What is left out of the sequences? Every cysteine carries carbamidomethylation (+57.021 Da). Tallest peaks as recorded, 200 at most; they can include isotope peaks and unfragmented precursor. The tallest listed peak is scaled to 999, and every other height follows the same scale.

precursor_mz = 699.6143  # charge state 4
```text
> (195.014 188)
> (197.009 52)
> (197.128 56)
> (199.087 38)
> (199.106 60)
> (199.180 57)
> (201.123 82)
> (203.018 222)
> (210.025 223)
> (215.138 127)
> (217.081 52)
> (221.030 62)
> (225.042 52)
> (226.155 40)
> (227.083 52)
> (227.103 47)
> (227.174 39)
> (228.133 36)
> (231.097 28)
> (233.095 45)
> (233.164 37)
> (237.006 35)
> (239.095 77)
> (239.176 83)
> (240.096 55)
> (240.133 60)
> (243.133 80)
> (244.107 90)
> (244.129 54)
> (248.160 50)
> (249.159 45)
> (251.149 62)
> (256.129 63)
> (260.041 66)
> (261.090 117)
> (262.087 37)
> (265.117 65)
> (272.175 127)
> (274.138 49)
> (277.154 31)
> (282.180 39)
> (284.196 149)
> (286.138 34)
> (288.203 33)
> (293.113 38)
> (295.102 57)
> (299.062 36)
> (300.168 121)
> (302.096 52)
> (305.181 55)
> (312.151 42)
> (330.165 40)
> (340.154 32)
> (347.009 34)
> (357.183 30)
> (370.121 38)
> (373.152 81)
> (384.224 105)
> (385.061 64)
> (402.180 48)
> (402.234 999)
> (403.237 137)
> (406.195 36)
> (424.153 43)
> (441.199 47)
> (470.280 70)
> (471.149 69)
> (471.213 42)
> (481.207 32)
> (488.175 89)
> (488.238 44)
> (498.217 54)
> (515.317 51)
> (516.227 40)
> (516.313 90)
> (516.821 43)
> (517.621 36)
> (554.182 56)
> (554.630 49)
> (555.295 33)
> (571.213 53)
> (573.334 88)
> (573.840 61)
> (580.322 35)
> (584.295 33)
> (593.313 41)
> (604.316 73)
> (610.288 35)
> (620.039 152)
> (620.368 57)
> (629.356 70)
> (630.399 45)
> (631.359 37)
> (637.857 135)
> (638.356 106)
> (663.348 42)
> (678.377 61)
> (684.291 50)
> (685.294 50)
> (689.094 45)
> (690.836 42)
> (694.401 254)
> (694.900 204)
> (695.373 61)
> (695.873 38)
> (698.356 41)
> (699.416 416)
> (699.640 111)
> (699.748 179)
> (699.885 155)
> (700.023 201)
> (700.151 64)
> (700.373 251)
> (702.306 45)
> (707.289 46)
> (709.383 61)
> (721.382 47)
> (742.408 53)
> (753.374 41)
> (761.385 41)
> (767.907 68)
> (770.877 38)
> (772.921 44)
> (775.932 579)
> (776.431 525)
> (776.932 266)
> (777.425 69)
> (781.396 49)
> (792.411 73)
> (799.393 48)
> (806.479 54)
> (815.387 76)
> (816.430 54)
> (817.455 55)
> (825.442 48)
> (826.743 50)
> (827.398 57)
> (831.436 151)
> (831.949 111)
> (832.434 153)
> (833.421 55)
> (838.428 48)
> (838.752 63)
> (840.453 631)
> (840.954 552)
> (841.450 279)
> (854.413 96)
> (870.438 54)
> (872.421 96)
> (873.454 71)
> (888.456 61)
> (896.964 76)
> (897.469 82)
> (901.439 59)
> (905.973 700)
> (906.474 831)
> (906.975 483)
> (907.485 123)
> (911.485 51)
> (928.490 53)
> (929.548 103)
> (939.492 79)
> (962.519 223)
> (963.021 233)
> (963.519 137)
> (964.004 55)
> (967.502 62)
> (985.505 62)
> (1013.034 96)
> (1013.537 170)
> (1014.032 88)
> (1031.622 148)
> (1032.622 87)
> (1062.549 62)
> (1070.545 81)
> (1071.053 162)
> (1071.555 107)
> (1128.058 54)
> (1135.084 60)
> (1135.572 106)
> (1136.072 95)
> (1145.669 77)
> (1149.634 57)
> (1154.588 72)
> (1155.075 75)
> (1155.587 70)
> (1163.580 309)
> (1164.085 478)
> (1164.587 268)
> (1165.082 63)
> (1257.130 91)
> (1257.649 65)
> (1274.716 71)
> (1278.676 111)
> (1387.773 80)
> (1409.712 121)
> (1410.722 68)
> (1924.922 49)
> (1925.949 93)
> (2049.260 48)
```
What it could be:
1. GIIWGEDTLMEYLENPKKYIPGTK, 99%
Modifications: none
Chemical formula: C129H199N29O38S
Monoisotopic mass: 2794.4252 Da
Intensity explained: 62%
Backbone bonds with an ion: 19 of 23
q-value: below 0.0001
Species: Homo sapiens
Observed mass: 2794.428 Da
Order taken from the database: G1-I3, P16-K17, T23-K24
Matched peaks: 197.128 [TL-18 internal], 199.180 [II-28 internal], 215.138 [TL internal], 217.081 [DT internal], 226.155 [PK internal], 227.174 [II internal], 233.095 [ME-28 internal], 243.133 [LE internal], 244.107 [WG internal], 248.160 [y2], 249.159 [y5-18^2+], 256.129 [PGT internal], 261.090 [ME internal], 265.117 [EY-28 internal], 272.175 [IW-28 internal], 277.154 [YL internal], 284.196 [b3], 293.113 [EY internal], 300.168 [IW internal], 302.096 [GED internal], 305.181 [y3], 330.165 [DTL internal], 373.152 [WGE internal], 384.224 [y4-18], 402.234 [y4], 403.237 [y4 iso1], 406.195 [EYL internal], 424.153 [MEY internal], 470.280 [b4], 488.175 [WGED internal], 515.317 [y5], 516.313 [y9^2+], 517.621 [y13^3+], 573.334 [y10^2+], 573.840 [y10^2+ iso1], 604.316 [y15^3+], 629.356 [y11-17^2+], 630.399 [PKKYI internal], 637.857 [y11^2+], 638.356 [y11^2+ iso1], 678.377 [y6], 694.401 [y12^2+], 694.900 [y12^2+ iso1], 775.932 [y13^2+], 776.431 [y13^2+ iso1], 776.932 [y13^2+ iso2], 806.479 [y7], 831.436 [y14-18^2+], 831.949 [y14-17^2+], 840.453 [y14^2+], 840.954 [y14^2+ iso1], 841.450 [y14^2+ iso2], 854.413 [b8-18], 872.421 [b8], 896.964 [y15-18^2+], 897.469 [y15-18^2+ iso1], 905.973 [y15^2+], 906.474 [y15^2+ iso1], 906.975 [y15^2+ iso2], 962.519 [y16^2+], 963.021 [y16^2+ iso1], 963.519 [y16^2+ iso2], 967.502 [b9-18], 985.505 [b9], 1013.034 [y17^2+], 1013.537 [y17^2+ iso1], 1014.032 [y17^2+ iso2], 1031.622 [y9], 1032.622 [y9 iso1], 1070.545 [y18^2+], 1071.053 [y18^2+ iso1], 1071.555 [y18^2+ iso2], 1135.084 [y19^2+], 1145.669 [y10], 1154.588 [y20-18^2+], 1155.075 [y20-17^2+], 1155.587 [y20-17^2+ iso1], 1163.580 [y20^2+], 1164.085 [y20^2+ iso1], 1164.587 [y20^2+ iso2], 1165.082 [y20^2+ iso3], 1274.716 [y11], 1387.773 [y12]

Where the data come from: Species in the dataset: Homo sapiens and Mus musculus. Digestion: trypsin. Data acquired on Q Exactive.